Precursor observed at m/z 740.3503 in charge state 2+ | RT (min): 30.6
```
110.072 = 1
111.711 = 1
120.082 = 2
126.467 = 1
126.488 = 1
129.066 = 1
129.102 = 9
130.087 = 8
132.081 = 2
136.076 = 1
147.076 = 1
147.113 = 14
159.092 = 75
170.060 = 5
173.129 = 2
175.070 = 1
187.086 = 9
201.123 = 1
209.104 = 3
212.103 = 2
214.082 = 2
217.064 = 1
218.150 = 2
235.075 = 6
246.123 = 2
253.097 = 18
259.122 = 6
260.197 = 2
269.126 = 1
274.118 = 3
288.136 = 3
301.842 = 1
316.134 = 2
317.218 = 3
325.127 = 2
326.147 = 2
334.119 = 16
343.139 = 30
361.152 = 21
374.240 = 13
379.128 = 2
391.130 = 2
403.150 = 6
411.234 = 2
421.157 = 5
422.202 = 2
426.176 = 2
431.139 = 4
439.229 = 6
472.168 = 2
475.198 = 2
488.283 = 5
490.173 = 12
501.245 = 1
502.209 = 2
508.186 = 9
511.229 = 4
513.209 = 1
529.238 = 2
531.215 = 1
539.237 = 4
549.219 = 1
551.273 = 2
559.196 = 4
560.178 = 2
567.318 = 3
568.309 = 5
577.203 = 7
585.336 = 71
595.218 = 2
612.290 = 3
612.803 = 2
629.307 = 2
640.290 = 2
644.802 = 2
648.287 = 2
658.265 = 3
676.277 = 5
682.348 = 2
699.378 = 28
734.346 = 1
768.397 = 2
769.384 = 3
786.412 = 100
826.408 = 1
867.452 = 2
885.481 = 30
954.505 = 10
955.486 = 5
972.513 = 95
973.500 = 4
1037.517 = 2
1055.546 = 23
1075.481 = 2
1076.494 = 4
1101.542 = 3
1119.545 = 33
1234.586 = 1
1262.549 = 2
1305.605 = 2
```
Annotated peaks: 147.11 [y1 +K], 260.20 [y2 +I], 317.22 [y3 +G], 374.24 [y4 +G], 488.28 [y5 +N], 585.34 [y6 +P], 699.38 [y7 +N], 786.41 [y8 +S], 885.48 [y9 +V], 972.51 [y10 +S], 1119.55 [y11 +M(ox)], 175.07 [b2 +SS], 361.15 [b3 +W], 508.19 [b4 +M(ox)], 595.22 [b5 +S], 129.10 [y1-H2O], 130.09 [y1-NH3], 568.31 [y6-NH3], 682.35 [y7-NH3], 768.40 [y8-H2O], 769.38 [y8-NH3], 954.51 [y10-H2O], 955.49 [y10-NH3], 1055.55 [y11-CH4SO], 1101.54 [y11-H2O], 551.27 [y11-H2O++], 644.80 [y12-NH3++], 343.14 [b3-H2O], 490.17 [b4-H2O], 577.20 [b5-H2O], 676.28 [b6-H2O], 147.08 [a2], 212.10 [int(NP)], 217.06 [int(M(ox)S-H2O)], 235.08 [int(M(ox)S)], 246.12 [int(SW-CO)], 269.13 [int(PNG)], 274.12 [int(SW)], 326.15 [int(NPN)], 421.16 [int(SWM(ox))], 439.23 [int(PNGGI)], 159.09 [immonium W]
Candidate: SSWM(ox)SVSNPNGGIK
Certainty: very strong, 99%
Other possibilities: none found
Mods: oxidation on M4 | Formula: C62H98N18O22S | Calculated monoisotopic mass: 1478.6824 Da | Intensity explained: 80% | Backbone bonds with an ion: 12 of 13 | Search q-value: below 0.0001 | Protein's organism: Sordaria macrospora | Stretches of unproven order: none

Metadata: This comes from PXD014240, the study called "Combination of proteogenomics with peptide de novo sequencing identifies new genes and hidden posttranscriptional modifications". The sample was obtained from Sordaria macrospora. Sample details: strain: R19027 (wild type); genotype: wild type; genome: PRJNA391581; material: mycelium; time: 7 days; medium: BMM liquid medium; method: trypsin digestion, pH 8. Proteins were cut into peptides with trypsin.